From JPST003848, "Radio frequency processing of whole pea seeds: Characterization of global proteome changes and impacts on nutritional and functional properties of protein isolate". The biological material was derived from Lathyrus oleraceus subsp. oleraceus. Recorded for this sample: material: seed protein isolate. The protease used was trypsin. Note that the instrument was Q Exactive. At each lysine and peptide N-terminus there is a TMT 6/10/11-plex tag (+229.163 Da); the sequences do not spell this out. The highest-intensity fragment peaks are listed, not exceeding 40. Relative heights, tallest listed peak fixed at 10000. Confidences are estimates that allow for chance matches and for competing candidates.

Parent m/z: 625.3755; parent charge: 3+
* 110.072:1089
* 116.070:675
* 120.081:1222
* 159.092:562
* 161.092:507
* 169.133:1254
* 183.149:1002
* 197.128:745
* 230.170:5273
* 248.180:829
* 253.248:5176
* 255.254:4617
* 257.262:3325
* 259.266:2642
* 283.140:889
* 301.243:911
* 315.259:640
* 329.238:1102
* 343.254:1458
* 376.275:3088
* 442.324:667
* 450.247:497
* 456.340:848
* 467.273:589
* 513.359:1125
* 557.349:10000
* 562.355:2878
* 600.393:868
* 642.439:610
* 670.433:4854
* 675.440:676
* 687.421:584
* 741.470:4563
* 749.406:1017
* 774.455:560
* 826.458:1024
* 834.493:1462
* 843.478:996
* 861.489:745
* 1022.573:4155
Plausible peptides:
  LLGSSSSPIQIWK, very high
Elemental formula: C81[13C]8H146N18[15N]2O23
Precursor mass error: -1.7 ppm
Matched intensity: 27%
Bonds covered: 10 of 12
Protein match: FGGY carbohydrate kinase domain-containing protein (KIW84_040398, A0A9D5AQ10)
Organism: Pisum sativum
Neutral mass: 1873.105 Da
Stretches of unproven order: P8-Q10
Fragment matches:
| m/z | ion |
|---|---|
| 376.275 | y1 +K |
| 562.355 | y2 +W |
| 675.440 | y3 +I |
| 343.254 | b1 +L |
| 456.340 | b2 +L |
| 513.359 | b3 +G |
| 600.393 | b4 +S |
| 687.421 | b5 +S |
| 774.455 | b6 +S |
| 861.489 | b7 +S |
| 843.478 | b7-18 |
| 315.259 | a1 |
| 159.092 | immonium W |
| 230.170 | tag ion |